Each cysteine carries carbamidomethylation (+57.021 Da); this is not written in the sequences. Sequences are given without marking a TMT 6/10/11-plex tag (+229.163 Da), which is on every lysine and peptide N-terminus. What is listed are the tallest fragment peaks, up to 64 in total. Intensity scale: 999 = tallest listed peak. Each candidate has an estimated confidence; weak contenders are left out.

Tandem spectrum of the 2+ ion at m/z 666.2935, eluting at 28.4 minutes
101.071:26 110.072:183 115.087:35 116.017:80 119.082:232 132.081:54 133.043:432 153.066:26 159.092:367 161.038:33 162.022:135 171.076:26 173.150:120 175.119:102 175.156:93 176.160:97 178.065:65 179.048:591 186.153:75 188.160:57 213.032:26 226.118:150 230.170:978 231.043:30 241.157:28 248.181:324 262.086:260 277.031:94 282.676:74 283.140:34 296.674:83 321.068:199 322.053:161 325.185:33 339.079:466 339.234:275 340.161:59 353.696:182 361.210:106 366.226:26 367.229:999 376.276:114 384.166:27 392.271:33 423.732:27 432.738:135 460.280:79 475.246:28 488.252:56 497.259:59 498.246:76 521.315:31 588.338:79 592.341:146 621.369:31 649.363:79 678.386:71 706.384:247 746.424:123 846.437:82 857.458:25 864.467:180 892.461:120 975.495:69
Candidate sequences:
1. HPQGGWTCC - very high, 99%
Modified residues: only the fixed ones | Monoisotopic mass: 1330.5750 Da | Explained intensity: 68% | Neutral mass: 1330.572 Da | Termini: one end was not made by the enzyme | Residues whose order the peaks leave open: P2-Q3
What each peak is: 179.05 y1; 339.08 y2; 367.23 b1; 592.34 b3; 649.36 b4; 325.19 b4^2; 706.38 b5; 353.70 b5^2; 892.46 b6; 497.26 b7^2; 161.04 y1-H2O; 321.07 y2-H2O; 975.50 b7-H2O; 488.25 b7-H2O^2; 339.23 a1; 621.37 a4; 678.39 a5; 864.47 a6; 226.12 int(PQ); 262.09 int(TC); 283.14 int(PQG); 340.16 int(PQGG); 101.07 imm(Q); 110.07 imm(H); 133.04 imm(C(cam)); 159.09 imm(W); 230.17 cleaved tag

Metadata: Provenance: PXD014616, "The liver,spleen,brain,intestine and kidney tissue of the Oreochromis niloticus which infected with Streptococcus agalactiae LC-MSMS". The sample was taken from Oreochromis niloticus niloticus. Conditions of this sample: fraction: 10. The digestion used trypsin. The spectra come from Q Exactive, and fragmentation was by HCD.